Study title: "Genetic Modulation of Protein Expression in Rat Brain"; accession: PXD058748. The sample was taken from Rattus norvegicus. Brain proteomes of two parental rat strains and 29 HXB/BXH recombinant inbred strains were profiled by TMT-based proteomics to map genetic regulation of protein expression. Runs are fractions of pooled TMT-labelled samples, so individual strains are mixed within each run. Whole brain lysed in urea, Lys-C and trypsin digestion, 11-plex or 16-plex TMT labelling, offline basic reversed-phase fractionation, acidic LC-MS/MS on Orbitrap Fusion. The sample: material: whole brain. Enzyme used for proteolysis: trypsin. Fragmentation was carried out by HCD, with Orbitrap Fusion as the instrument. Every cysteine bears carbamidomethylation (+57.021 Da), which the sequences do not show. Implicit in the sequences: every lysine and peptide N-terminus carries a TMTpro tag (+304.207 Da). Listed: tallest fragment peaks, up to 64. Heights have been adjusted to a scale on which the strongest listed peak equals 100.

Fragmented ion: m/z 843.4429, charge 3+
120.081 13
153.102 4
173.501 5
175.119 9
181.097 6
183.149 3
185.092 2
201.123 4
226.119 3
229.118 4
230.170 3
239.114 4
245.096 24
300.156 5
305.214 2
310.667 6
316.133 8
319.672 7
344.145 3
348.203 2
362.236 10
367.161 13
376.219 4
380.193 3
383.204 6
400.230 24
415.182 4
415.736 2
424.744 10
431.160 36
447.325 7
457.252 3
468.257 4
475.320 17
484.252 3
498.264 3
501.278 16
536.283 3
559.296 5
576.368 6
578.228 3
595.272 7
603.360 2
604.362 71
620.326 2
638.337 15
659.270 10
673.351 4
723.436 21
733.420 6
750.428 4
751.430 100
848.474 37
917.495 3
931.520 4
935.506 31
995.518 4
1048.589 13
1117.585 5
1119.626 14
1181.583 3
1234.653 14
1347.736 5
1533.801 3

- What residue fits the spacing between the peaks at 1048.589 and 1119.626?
  Delta = 71.037; match: alanine (A) (residue mass 71.037).

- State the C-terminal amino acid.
  Arginine, i.e. R.

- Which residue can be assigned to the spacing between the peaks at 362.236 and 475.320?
  The residue mass of leucine or isoleucine (L/I) is 113.084, which matches the gap of 113.084.

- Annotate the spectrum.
  175.119 is y1; 400.230 is y3; 501.278 is y4; 638.337 is y5; 319.672 is y5 2+; 424.744 is y7 2+; 935.506 is y8; 468.257 is y8 2+; 1048.589 is y9; 1119.626 is y10; 1234.653 is y11; 1347.736 is y12; 1533.801 is y14; 362.236 is b1; 475.320 is b2; 604.362 is b3; 751.430 is b4; 995.518 is b6; 1181.583 is b8; 383.204 is y3-NH3; 484.252 is y4-NH3; 620.326 is y5-H2O; 310.667 is y5-H2O 2+; 415.736 is y7-H2O 2+; 917.495 is y8-H2O; 733.420 is b4-H2O; 931.520 is b6-CH4SO; 1117.585 is b8-CH4SO; 447.325 is a2; 576.368 is a3; 723.436 is a4; 185.092 is SP internal; 201.123 is LS internal; 226.119 is PQ internal; 229.118 is DL internal; 239.114 is HT internal; 245.096 is PM(ox) internal; 300.156 is ADL internal; 316.133 is PM(ox)A internal; 344.145 is DLD internal; 348.203 is PIH internal; 415.182 is ADLD internal; 431.160 is PM(ox)AD internal; 659.270 is PM(ox)ADLD internal; 120.081 is imm(F); 305.214 is whole tag

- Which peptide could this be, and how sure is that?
  GIEFPM(ox)ADLDALSPIHTPQR
Chance of being right: 0.99

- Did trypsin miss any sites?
  No missed sites.

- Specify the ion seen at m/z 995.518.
  The peak at m/z 995.518 is b6: the first 6 residues (GIEFPM), charge 1+.

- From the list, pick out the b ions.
  b1, b2, b3, b4, b6 and b8.

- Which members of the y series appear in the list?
  y1, y3, y4, y5, y7, y8, y9, y10, y11, y12 and y14.